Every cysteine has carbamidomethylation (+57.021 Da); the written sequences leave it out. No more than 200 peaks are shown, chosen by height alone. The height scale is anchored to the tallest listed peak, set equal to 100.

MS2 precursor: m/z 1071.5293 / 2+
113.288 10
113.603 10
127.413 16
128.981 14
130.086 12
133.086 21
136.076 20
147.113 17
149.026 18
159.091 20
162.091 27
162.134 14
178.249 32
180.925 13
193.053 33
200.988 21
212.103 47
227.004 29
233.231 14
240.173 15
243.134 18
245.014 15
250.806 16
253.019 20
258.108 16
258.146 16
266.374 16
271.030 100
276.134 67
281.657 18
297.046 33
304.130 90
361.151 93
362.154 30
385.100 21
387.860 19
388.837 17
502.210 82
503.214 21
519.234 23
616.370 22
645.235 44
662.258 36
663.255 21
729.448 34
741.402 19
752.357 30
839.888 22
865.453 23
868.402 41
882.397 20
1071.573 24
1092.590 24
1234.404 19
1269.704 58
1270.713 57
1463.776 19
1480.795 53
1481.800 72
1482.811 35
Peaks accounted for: y1 +K at 147.113, y5 at 616.370, y6 +L at 729.448, y11 at 1269.704, y13 +PN at 1480.795, b2 +(+26.02)-YN at 304.130, b3 +G at 361.151, b5 +WD at 662.258, y1-17 at 130.086, y2-18 at 258.146, y13-17 at 1463.776, b5-17 at 645.235, a1 at 162.091, a2 at 276.134, Y immonium at 136.076, W immonium at 159.091, b3 iso1 at 362.154, b5 iso1 at 663.255, y11 iso1 at 1270.713, y13 iso1 at 1481.800, y13 iso2 at 1482.811
ID: (+26.02)-YNGWDPNPNSEILNLLEK
Estimated probability: 0.40
Precursor neutral mass: 2141.044 Da

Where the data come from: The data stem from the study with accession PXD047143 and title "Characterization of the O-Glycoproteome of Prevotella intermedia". Organism: Prevotella intermedia ATCC 25611 = DSM 20706. Sample conditions: strain: ATCC 25611. Proteins were proteolysed with trypsin. The instrument was Orbitrap Fusion Lumos.